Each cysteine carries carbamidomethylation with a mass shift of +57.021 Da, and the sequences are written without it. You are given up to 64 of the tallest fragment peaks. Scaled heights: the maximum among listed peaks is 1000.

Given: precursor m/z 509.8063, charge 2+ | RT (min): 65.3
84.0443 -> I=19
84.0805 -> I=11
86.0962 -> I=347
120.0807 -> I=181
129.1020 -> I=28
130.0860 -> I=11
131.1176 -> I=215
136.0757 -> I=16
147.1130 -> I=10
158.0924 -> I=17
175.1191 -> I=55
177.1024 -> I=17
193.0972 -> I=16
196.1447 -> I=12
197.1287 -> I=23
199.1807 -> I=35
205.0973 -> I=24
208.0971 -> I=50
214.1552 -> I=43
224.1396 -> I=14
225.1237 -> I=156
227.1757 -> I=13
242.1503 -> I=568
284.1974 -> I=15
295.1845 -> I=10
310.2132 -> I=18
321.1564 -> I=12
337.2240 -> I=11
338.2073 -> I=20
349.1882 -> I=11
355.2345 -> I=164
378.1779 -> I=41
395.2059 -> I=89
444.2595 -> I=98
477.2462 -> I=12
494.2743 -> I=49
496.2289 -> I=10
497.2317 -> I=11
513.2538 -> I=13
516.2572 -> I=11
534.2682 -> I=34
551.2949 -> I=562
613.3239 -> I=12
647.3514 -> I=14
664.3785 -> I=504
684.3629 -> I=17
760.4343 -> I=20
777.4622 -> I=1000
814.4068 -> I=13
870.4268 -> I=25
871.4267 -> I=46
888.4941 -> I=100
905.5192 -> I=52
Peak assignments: y(1) (175.12); y(3) (395.21); y(4) (494.27); y(5) (551.29); y(6) (664.38); y(7) (777.46); y(8) (905.52); b(2) (242.15); b(3) (355.23); y(1)-NH3 (158.09); y(2)-NH3 (321.16); y(3)-NH3 (378.18); y(4)-NH3 (477.25); y(5)-NH3 (534.27); y(6)-NH3 (647.35); y(7)-NH3 (760.43); y(8)-NH3 (888.49); b(2)-H2O (224.14); b(2)-NH3 (225.12); b(3)-H2O (337.22); b(3)-NH3 (338.21); a(2) (214.16); internal-LI-CO (199.18); internal-LI (227.18); internal-LIG (284.20); Imm-Q-NH3 (84.04); Imm-L/I (86.10); Imm-Y (136.08)
Possible peptides:
1) LQLIGVGYR (confidence 99%)
Modified residues: none | Monoisotopic mass: 1017.5971 Da | Precursor error: +0.9 ppm | Explained intensity: 82% | Cleavages seen: 7 of 8 | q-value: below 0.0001 | Species: Pisum sativum | Residues whose order the peaks leave open: G7-Y8

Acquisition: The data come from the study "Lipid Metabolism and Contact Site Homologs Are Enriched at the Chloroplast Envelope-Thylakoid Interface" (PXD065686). The sample is from Lathyrus oleraceus. The sample: material: chloroplast membrane fraction; extract: sucrose gradient membrane fraction, in-gel tryptic digest. Protease used: trypsin. Measurements were performed with Orbitrap Eclipse as the instrument.